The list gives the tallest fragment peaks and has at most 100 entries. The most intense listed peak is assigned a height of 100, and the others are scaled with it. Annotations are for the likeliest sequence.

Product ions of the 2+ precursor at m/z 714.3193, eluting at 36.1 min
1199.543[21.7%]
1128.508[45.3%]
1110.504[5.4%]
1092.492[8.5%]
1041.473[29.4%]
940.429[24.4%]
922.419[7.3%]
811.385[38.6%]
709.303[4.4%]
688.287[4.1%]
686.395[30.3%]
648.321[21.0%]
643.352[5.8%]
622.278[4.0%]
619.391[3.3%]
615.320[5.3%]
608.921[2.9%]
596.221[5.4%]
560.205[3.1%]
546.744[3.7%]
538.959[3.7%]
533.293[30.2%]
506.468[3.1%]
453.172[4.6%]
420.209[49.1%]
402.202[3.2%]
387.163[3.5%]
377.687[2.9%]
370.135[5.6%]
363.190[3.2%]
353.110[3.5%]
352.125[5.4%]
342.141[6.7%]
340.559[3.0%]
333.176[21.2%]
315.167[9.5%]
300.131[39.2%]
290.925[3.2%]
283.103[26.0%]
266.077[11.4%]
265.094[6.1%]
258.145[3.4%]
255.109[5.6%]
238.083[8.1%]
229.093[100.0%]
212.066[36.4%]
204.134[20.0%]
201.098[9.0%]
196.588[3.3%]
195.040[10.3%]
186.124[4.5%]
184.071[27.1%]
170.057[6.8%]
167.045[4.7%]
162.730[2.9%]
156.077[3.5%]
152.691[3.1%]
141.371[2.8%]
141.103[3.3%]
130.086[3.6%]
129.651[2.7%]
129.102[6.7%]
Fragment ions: y2 (333.176); y3 (420.209); y4 (533.293); y5 (648.321); y6 (811.385); y7 (940.429); y8 (1041.473); y9 (1128.508); y10 (1199.543); b2 (229.093); b3 (300.131); b4 (387.163); y1-H2O (129.102); y1-NH3 (130.086); y2-H2O (315.167); y3-H2O (402.202); y7-H2O (922.419); y9-H2O (1110.504); b2-NH3 (212.066); b3-NH3 (283.103); b4-NH3 (370.135); a2 (201.098)
ID: NNASTEYDLSE(+57.02)K
Est. probability: 0.50
Other possibilities: NNASTEYDLSEK(+57.02) [0.25]

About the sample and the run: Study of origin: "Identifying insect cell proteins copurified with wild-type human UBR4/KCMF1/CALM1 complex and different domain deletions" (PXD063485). Sample origin: Trichoplusia ni. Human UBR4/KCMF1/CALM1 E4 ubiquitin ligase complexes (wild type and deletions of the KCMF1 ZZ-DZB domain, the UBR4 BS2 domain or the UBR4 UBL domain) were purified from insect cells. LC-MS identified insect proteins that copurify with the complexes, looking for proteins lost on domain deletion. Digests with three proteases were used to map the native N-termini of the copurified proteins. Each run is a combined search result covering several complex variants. Sample conditions: strain: High Five cells; material: purified recombinant human UBR4/KCMF1/CALM1 complex with copurified insect proteins; extract: HisTrap affinity and size-exclusion purification. Digestion protease: trypsin. Recorded with HCD fragmentation (instrument: Orbitrap Exploris 480).